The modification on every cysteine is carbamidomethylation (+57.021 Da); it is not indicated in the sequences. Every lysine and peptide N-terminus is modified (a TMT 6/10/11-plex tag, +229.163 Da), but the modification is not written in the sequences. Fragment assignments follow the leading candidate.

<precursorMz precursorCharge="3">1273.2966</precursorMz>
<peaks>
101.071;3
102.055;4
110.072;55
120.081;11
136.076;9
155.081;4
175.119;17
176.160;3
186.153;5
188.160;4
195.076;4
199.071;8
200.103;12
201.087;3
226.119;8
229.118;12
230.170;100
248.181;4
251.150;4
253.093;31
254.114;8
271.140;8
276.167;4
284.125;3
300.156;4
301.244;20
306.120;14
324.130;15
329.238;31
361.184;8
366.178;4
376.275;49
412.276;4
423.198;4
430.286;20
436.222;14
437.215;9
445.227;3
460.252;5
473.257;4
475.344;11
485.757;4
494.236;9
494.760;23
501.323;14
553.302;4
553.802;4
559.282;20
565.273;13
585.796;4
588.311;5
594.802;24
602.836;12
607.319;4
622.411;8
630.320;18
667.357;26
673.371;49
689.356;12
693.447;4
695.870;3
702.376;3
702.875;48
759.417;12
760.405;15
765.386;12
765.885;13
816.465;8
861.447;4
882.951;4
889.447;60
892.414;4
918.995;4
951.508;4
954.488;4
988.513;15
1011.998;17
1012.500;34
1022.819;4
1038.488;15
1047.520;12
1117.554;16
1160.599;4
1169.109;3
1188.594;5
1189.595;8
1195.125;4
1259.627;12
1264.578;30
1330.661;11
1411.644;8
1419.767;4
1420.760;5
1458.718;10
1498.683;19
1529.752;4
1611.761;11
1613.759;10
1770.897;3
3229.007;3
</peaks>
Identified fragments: 175.119 -> y1 +R, 361.184 -> y3 +GE, 460.252 -> y4 +V, 588.311 -> y5 +Q, 689.356 -> y6 +T, 1038.488 -> y9 +GYE, 1264.578 -> y11 +PE, 1411.644 -> y12 +F, 1498.683 -> y13 +S, 1611.761 -> y14 +L, 329.238 -> b1 +V, 430.286 -> b2 +T, 501.323 -> b3 +A, 673.371 -> b5 +GD, 760.405 -> b6 +S, 889.447 -> b7 +E, 988.513 -> b8 +V, 1117.554 -> b9 +E, 1188.594 -> b10 +A, 1259.627 -> b11 +A, 1330.661 -> b12 +A, 1458.718 -> b13 +Q, 1529.752 -> b14 +A, 1770.897 -> b17 +AGI, 954.488 -> b18^2 +H, 1011.998 -> b19^2 +D, 1047.520 -> b20^2 +A, 1160.599 -> b22^2 +IL, 412.276 -> b2-18, 1195.125 -> b23-18^2, 301.244 -> a1, 861.447 -> a7, 200.103 -> int AQ, 201.087 -> int EA, 229.118 -> int EV, 251.150 -> int IH, 253.093 -> int HD, 271.140 -> int AAQ, 284.125 -> int PEG, 300.156 -> int VEA, 324.130 -> int HDA, 366.178 -> int IHD, 423.198 -> int GIHD, 437.215 -> int IHDA, 101.071 -> immonium Q, 102.055 -> immonium E, 110.072 -> immonium H, 120.081 -> immonium F, 136.076 -> immonium Y, 230.170 -> cleaved tag, 1012.500 -> b19^2 isotope
Shortlist:
- VTAGDSEVEAAAQAAGIHDAILSFPEGYETQVGER	0.99
Modified residues: only the fixed ones | Chemical formula: C162[13C]4H258N43[15N]O59 | Monoisotopic mass: 3816.8645 Da | Error: +0.9 ppm | Share of listed intensity explained: 62% | Backbone bonds with an ion: 27 of 34 | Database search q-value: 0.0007 | Protein: ATP-binding cassette sub-family B member 6 (Abcb6, Q9DC29) | Species: Mus musculus | Neutral mass: 3816.868 Da

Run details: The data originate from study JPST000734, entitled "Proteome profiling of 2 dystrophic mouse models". Sample species: Mus musculus. Recorded for this sample: strain: C57BL/6 background; material: tibialis anterior muscle; health: mixed: healthy and Duchenne muscular dystrophy models; time: 16 weeks of age; multiplexed genotypes: wild type, mdx, mdx52 (3 mice each); fraction: IEF fraction 16. The proteins underwent trypsin digestion. Run on Q Exactive, fragmented with HCD.